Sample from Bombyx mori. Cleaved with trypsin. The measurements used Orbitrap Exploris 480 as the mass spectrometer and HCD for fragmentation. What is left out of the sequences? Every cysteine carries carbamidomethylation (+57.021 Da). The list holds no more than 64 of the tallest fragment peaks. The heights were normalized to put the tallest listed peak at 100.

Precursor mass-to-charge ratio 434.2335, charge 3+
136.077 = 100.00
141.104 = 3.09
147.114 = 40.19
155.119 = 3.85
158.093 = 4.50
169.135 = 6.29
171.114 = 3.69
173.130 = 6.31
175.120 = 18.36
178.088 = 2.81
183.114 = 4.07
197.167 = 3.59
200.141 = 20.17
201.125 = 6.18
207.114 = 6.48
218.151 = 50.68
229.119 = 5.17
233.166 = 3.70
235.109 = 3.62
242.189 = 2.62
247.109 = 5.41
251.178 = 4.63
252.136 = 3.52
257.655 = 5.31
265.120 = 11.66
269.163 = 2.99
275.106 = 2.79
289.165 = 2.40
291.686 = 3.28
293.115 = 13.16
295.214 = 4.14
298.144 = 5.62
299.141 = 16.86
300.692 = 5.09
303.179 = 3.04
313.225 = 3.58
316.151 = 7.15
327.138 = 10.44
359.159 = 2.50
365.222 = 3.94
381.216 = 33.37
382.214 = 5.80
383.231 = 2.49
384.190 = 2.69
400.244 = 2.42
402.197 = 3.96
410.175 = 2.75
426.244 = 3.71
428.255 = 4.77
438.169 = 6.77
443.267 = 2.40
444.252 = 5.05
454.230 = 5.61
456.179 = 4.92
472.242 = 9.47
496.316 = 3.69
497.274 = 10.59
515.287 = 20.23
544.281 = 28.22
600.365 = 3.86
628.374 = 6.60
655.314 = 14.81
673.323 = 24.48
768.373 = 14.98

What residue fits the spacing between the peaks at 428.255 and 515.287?
Peak-to-peak difference 87.032; matches serine (S), residue mass 87.032.

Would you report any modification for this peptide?
No, none.

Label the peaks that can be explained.
ion	m/z
y1 +K	147.114
y2 +A	218.151
y3 +Y	381.216
y4 +Y	544.281
y5 +E	673.323
b2 +AK	200.141
b3 +I	313.225
b4 +D	428.255
b5 +S	515.287
b6 +L	628.374
y2-NH3	201.125
y5-H2O	655.314
b2-NH3	183.114
b3-H2O	295.214
b5-H2O	497.274
internal-YA-CO	207.114
internal-ID	229.119
internal-YA	235.109
internal-KI	242.189
internal-EY-CO	265.120
internal-EY-H2O	275.106
internal-EY	293.115
internal-IDS-H2O	298.144
internal-YY-CO	299.141
internal-IDS	316.151
internal-YY	327.138
internal-EYY-H2O	438.169
internal-KIDS	444.252
internal-EYY	456.179
imm Y	136.077

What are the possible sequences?
* AKIDSLEYYAK: firm, 99%